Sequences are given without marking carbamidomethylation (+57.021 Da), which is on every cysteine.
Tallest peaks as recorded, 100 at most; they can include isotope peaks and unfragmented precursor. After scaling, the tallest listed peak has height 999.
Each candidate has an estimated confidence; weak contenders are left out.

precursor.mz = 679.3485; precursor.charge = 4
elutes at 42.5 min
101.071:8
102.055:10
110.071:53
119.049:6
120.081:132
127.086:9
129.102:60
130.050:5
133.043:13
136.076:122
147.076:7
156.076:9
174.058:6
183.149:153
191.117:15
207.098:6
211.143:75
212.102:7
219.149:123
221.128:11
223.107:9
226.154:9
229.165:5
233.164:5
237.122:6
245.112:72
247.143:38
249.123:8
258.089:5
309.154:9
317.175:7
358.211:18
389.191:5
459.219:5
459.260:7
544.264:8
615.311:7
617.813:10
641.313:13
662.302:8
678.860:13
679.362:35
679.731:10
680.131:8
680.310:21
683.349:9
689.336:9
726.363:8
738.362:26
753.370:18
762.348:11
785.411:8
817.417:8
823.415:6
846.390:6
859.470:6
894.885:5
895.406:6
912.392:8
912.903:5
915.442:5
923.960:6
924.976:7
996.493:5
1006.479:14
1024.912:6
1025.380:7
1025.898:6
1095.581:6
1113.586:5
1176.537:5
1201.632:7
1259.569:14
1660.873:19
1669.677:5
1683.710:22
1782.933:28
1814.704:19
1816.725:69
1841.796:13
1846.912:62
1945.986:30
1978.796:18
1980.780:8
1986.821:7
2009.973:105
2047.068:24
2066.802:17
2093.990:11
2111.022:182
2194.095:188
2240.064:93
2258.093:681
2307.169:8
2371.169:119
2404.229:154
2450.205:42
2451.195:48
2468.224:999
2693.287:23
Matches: {"FVPIFTYGELQRM[Oxidation]QEKERNKGQ": "90%"}
Mods: oxidation on M13; Calculated monoisotopic mass: 2713.3646 Da; Matched intensity: 79%; Bonds covered: 8 of 21; Protein: Promotilin (MLN, P12872); Protein positions: 26-47; Observed mass: 2713.365 Da; Residues whose order the peaks leave open: F1-V2, G8-E15, K16-G21
Peak assignments: 101.07 Imm-Q | 102.06 Imm-E | 120.08 Imm-F | 130.05 y(1)-NH3 | 136.08 Imm-Y | 147.08 y(1) | 183.15 PI-CO internal | 211.14 PI internal | 219.15 a(2) | 221.13 FT-CO internal | 247.14 b(2) | 249.12 FT internal | 358.21 PIF internal | 459.26 PIFT internal | 617.81 y(20)++++ | 753.37 y(18)+++ | 823.42 y(20)+++ | 859.47 y(7) | 915.44 y(15)-NH3++ | 923.96 y(15)++ | 996.49 y(16)-H2O++ | 1846.91 y(15) | 1945.99 y(16)-CH4SO | 2009.97 y(16) | 2093.99 y(17)-NH3 | 2111.02 y(17) | 2194.10 y(18)-CH4SO | 2240.06 y(18)-H2O | 2258.09 y(18) | 2307.17 y(19)-CH4SO | 2371.17 y(19) | 2404.23 y(20)-CH4SO | 2450.21 y(20)-H2O | 2451.20 y(20)-H2O iso1 | 2468.22 y(20)

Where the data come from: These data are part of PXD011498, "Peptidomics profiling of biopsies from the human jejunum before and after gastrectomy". The biological material was derived from Homo sapiens. No protease was used to prepare these peptides. MS/MS acquired on Q Exactive.